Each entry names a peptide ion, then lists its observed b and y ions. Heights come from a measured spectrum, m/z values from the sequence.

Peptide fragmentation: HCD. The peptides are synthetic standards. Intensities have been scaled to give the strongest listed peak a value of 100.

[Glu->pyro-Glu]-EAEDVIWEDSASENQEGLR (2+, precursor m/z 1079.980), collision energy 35
  [1633.745, 10] = y14
  [1520.661, 42] = y13
  [1334.582, 25] = y12
  [1205.539, 32] = y11
  [1090.512, 28] = y10
  [1003.480, 10] = y9
  [932.443, 24] = y8
  [845.411, 10] = y7
  [825.378, 11] = b7
  [716.369, 14] = y6
  [639.298, 13] = b6
  [602.326, 4] = y5
  [526.214, 52] = b5
  [474.267, 5] = y4
  [427.146, 100] = b4
  [345.224, 19] = y3
  [312.119, 13] = b3
  [288.203, 5] = y2
  [183.076, 5] = b2
  [175.119, 20] = y1

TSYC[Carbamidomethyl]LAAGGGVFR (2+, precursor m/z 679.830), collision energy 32
  [1170.572, 12] = y11
  [1007.509, 43] = y10
  [847.478, 57] = y9
  [734.394, 100] = y8
  [663.357, 66] = y7
  [592.320, 50] = y6
  [535.299, 9] = y5
  [512.181, 4] = b4
  [504.258, 1] = y10++
  [478.277, 3] = y4
  [352.150, 4] = b3
  [322.187, 4] = y2
  [189.087, 8] = b2
  [175.119, 7] = y1

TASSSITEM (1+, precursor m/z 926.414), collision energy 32
  [777.362, 5] = b8
  [648.320, 12] = b7
  [580.265, 2] = y5
  [547.272, 16] = b6
  [493.233, 36] = y4
  [434.188, 38] = b5
  [380.149, 100] = y3
  [347.156, 14] = b4
  [279.101, 16] = y2
  [260.124, 53] = b3
  [173.092, 75] = b2
  [150.058, 6] = y1

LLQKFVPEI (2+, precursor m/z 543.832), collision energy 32
  [973.572, 5] = y8
  [955.561, 16] = b8
  [860.488, 24] = y7
  [732.429, 12] = y6
  [729.466, 62] = b6
  [630.397, 24] = b5
  [483.329, 7] = b4
  [457.266, 8] = y4
  [358.197, 100] = y3
  [355.234, 12] = b3
  [261.145, 7] = y2
  [227.175, 25] = b2
  [132.102, 28] = y1

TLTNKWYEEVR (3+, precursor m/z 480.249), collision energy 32
  [1123.553, 2] = y8
  [1009.510, 18] = y7
  [881.415, 100] = y6
  [744.404, 4] = b6
  [695.336, 99] = y5
  [669.346, 6] = y10++
  [612.804, 34] = y9++
  [562.280, 11] = y8++
  [558.325, 1] = b5
  [532.273, 45] = y4
  [505.259, 28] = y7++
  [430.230, 1] = b4
  [403.230, 23] = y3
  [348.172, 2] = y5++
  [316.187, 1] = b3
  [274.187, 43] = y2
  [215.139, 31] = b2
  [175.119, 18] = y1

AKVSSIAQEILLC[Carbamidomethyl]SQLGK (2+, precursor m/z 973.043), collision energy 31
  [1359.730, 78] = y12
  [1288.693, 37] = y11
  [1160.634, 51] = y10
  [1140.662, 16] = b11
  [1031.592, 62] = y9
  [1027.578, 40] = b10
  [918.508, 86] = y8
  [914.494, 36] = b9
  [805.424, 100] = y7
  [785.452, 17] = b8
  [692.340, 94] = y6
  [657.393, 18] = b7
  [586.356, 53] = b6
  [532.309, 54] = y5
  [473.272, 16] = b5
  [445.277, 16] = y4
  [386.240, 15] = b4
  [317.218, 52] = y3
  [299.208, 55] = b3
  [204.134, 61] = y2
  [200.139, 100] = b2
  [147.113, 11] = y1